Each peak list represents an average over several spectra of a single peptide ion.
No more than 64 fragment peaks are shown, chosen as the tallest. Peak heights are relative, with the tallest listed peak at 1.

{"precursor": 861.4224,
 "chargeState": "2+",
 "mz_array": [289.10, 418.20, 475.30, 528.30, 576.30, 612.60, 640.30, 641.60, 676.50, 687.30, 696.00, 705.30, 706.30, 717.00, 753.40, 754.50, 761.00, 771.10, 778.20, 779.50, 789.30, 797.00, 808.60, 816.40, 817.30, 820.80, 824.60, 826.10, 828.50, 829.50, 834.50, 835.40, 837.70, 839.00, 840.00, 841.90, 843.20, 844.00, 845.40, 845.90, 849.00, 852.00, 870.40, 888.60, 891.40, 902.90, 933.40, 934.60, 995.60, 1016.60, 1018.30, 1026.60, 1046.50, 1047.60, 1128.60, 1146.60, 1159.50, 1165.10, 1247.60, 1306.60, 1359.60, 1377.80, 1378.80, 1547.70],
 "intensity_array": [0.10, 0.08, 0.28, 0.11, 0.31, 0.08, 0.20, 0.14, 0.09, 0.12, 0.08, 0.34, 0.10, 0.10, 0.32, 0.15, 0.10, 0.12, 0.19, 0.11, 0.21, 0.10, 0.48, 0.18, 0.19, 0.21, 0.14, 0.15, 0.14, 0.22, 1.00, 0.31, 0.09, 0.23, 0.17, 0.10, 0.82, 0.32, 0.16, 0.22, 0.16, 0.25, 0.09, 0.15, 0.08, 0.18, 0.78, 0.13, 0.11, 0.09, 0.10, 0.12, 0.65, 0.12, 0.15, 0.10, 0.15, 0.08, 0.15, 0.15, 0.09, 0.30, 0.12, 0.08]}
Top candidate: STGVAM[Oxidation]IIVEETGENR (99%)
Formula: C70H120N20O28S
Monoisotopic mass: 1720.8302 Da
Explained intensity: 50%
Protein: Ribokinase (rbk1, O60116)
Taxon: Schizosaccharomyces pombe
Residues the ladder does not order: S1-V4
Labelled peaks: y2 289.10 | y3 418.20 | y4 475.30 | y5 576.30 | y6 705.30 | y7 834.50 | y8 933.40 | y9 1046.50 | y10 1159.50 | y11 1306.60 | y12 1377.80 | b7 676.50 | b8 789.30 | b9 888.60 | b11 1146.60 | b12 1247.60 | b15 1547.70 | y6-H2O 687.30 | y7-H2O 816.40 | y7-NH3 817.30 | y12-H2O 1359.60 | b9-H2O 870.40 | b11-H2O 1128.60 | y6 isotope 706.30 | y7 isotope 835.40 | y8 isotope 934.60 | y9 isotope 1047.60 | y12 isotope 1378.80

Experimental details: The sample originates from Schizosaccharomyces pombe. MS2 fragmentation method: CID. Expect fragment mass errors of up to 0.5 m/z.